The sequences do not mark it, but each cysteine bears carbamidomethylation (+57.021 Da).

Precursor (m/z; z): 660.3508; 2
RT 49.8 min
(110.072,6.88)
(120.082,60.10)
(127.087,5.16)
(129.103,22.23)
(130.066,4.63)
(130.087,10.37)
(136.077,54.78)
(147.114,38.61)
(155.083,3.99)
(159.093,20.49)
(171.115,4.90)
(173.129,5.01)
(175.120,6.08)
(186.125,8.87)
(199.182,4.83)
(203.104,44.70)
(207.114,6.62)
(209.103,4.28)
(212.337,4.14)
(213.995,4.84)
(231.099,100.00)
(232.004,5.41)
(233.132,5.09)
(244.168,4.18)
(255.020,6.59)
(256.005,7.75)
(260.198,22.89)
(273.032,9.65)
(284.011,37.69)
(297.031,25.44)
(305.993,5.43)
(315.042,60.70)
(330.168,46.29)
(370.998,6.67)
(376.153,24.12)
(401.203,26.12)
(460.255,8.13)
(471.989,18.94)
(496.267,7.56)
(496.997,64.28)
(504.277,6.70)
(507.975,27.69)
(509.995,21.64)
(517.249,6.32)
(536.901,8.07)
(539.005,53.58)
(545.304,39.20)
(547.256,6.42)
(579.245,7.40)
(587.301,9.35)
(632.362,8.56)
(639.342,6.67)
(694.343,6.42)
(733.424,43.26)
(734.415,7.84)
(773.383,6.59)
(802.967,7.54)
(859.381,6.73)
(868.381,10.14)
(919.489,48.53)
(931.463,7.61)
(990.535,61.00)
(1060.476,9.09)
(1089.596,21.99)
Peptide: TEVAWTKDELK
Confidence: high
Other candidates: none found
Modified residues: none
Formula: C59H94N14O20
Matched intensity: 48%
Protein match: Insulin-degrading enzyme (IDE, P14735)
Organism: Homo sapiens
Neutral mass: 1318.687 Da
Order taken from the database: T1-E2
Ions assigned: 147.114 = y1 +K, 260.198 = y2 +L, 504.277 = y4 +DE, 632.362 = y5 +K, 733.424 = y6 +T, 919.489 = y7 +W, 460.255 = y7^2, 990.535 = y8 +A, 1089.596 = y9 +V, 545.304 = y9^2, 231.099 = b2 +TE, 330.168 = b3 +V, 401.203 = b4 +A, 931.463 = b8, 1060.476 = b9 +E, 587.301 = b10^2 +L, 129.103 = y1-H2O, 130.087 = y1-NH3, 203.104 = a2, 171.115 = internal VA, 159.093 = W immonium

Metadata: Taxon: Homo sapiens. Peptides were fragmented with HCD.